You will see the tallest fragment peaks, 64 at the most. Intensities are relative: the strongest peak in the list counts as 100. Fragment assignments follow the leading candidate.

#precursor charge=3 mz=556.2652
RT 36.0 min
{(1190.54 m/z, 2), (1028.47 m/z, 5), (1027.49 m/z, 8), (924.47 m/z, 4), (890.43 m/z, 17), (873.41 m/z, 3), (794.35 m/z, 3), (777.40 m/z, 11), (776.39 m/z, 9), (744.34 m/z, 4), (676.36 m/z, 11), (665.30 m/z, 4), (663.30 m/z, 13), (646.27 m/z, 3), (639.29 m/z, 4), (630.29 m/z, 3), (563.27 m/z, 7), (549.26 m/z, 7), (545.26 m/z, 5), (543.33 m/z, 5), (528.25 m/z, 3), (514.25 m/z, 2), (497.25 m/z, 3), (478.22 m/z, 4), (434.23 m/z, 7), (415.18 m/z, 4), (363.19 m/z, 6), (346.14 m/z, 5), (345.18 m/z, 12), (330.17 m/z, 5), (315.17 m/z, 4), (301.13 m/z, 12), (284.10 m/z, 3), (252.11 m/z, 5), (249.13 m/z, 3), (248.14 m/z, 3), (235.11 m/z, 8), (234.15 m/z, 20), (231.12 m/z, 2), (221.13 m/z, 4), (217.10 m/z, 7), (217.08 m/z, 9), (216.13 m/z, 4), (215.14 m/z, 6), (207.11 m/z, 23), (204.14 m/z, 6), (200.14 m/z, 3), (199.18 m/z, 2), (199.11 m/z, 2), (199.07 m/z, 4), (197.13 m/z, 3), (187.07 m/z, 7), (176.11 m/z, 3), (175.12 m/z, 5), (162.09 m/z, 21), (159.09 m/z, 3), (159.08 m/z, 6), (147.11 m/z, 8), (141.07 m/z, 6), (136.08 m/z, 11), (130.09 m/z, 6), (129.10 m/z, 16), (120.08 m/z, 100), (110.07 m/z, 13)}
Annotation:
m/z 110.07: imm. H
m/z 120.08: imm. F
m/z 129.10: y1-H2O
m/z 130.09: y1-NH3
m/z 136.08: imm. Y
m/z 147.11: y1
m/z 159.08: internal AD-CO
m/z 187.07: internal AD
m/z 199.07: internal SE-H2O
m/z 207.11: a2
m/z 216.13: y2-H2O
m/z 217.08: internal SE
m/z 217.10: b2-H2O
m/z 234.15: y2
m/z 235.11: b2
m/z 252.11: internal HN
m/z 301.13: internal YH
m/z 330.17: internal SEI
m/z 345.18: y3-H2O
m/z 346.14: b3-H2O
m/z 363.19: y3
m/z 415.18: internal YHN
m/z 478.22: y4
m/z 514.25: y9++
m/z 549.26: y5
m/z 646.27: y6-NH3
m/z 663.30: y6
m/z 776.39: y7
m/z 890.43: y8
m/z 1027.49: y9
Candidate: FSEIYHNINADQ[Deamidated]SK, almost certain, 99%
Molecular formula: C73H107N19O26
Theoretical neutral mass: 1665.7635 Da
Precursor error: +6.2 ppm
Bond coverage: 10 of 13
Protein match: Aryl hydrocarbon receptor nuclear translocator (ARNT, P27540)
Protein positions: 557-570
Taxon: Homo sapiens
Residues whose order the peaks leave open: F1-S2, E3-Y5

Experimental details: Taxon: Homo sapiens. For digestion, trypsin was used. Fragmentation was carried out by HCD.